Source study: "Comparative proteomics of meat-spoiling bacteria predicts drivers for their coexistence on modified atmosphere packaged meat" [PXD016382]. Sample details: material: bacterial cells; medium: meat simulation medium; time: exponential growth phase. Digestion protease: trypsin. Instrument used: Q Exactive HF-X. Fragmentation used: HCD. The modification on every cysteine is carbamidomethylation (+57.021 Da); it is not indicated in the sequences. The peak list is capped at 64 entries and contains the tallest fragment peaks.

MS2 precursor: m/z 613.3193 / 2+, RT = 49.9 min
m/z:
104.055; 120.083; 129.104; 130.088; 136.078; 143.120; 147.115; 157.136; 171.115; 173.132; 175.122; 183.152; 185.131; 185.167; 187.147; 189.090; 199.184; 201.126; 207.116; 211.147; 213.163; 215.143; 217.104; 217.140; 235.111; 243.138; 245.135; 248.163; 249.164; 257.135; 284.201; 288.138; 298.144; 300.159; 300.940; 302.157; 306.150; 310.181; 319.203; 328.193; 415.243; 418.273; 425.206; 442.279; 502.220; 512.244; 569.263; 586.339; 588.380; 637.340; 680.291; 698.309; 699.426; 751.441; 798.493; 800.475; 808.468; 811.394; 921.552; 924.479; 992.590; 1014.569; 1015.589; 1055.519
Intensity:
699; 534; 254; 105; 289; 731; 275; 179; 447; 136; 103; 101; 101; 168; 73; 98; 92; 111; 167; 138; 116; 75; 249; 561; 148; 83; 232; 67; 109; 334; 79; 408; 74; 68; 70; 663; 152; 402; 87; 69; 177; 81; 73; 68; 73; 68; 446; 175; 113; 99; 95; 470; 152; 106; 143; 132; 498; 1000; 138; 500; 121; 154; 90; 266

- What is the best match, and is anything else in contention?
  GIMILEGSDYK
Posterior probability: 0.99

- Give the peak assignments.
  imm(M) 104.055 | y1-H2O 129.104 | y1-NH3 130.088 | imm(Y) 136.078 | a2 143.120 | y1 147.115 | b2 171.115 | int. LE-CO 215.143 | int. IM-CO 217.140 | int. LE 243.138 | int. IM 245.135 | int. LEG 300.159 | b3 302.157 | y2 310.181 | b4 415.243 | y3 425.206 | y4 512.244 | y5 569.263 | y6-H2O 680.291 | y6 698.309 | y7 811.394 | y8 924.479 | y9 1055.519
Likely co-fragmented peptide: FSAIGYGIVATK/2 at m/z 613.85, with b2 235.111 | y2 248.163 | b3 306.150 | y3 319.203 | y4 418.273 | y6 588.380 | y7 751.441 | y8 808.468 | y9 921.552 | y10 992.590